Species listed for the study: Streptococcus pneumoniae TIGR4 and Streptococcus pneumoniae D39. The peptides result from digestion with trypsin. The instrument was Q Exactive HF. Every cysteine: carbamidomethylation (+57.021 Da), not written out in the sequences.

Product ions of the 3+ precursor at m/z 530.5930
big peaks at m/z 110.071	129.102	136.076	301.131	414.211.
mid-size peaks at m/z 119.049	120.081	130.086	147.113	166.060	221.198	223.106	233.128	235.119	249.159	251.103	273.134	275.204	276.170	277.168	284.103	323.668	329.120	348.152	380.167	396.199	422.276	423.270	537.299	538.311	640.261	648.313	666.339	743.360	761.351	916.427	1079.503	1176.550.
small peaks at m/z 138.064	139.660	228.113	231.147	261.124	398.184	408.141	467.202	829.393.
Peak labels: y1 +K = 147.113; y2 +K = 275.204; y3 +F = 422.276; y4 +D = 537.299; y5 +E = 666.339; y6 +Y = 829.393; y7 +S = 916.427; y8 +Y = 1079.503; y9 +P = 1176.550; b3 +LYH = 414.211; b6 +PYS = 761.351; y1-H2O = 129.102; y1-NH3 = 130.086; y10-H2O++ = 648.313; b3-H2O = 396.199; b6-H2O = 743.360; a2 = 249.159; YS-CO internal = 223.106; PY-CO internal = 233.128; HP internal = 235.119; YS internal = 251.103; PY internal = 261.124; FK internal = 276.170; PYS internal = 348.152; PYSYE internal = 640.261; Imm-H = 110.071; Imm-F = 120.081; Imm-Y = 136.076
First choice: LYHPYSYEDFKK - 0.99
Mods: none
Chemical formula: C77H104N16O21
Calculated monoisotopic mass: 1588.7562 Da
Precursor mass error: +0.6 ppm
Share of listed intensity explained: 78%
Bond coverage: 9 of 11
Taxon: Streptococcus pneumoniae
Measured neutral mass: 1588.757 Da